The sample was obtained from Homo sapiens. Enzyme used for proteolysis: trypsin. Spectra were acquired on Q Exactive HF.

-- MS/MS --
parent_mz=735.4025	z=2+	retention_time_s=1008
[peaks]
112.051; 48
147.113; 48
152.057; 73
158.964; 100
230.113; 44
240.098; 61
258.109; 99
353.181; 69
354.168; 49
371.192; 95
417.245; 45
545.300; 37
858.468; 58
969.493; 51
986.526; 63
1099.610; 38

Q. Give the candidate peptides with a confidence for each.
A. QELIQAEIQNGVK
Estimated confidence: 0.99

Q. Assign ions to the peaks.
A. 147.113 (y(1)), 230.113 (a(2)), 240.098 (b(2)-H2O), 258.109 (b(2)), 353.181 (b(3)-H2O), 354.168 (b(3)-NH3), 371.192 (b(3)), 417.245 (y(4)), 545.300 (y(5)), 858.468 (y(8)), 969.493 (y(9)-NH3), 986.526 (y(9)), 1099.610 (y(10))

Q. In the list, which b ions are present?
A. b2 and b3.

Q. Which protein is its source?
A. Aminoacyl tRNA synthase complex-interacting multifunctional protein 1 (AIMP1, Q12904), residues 64 to 76.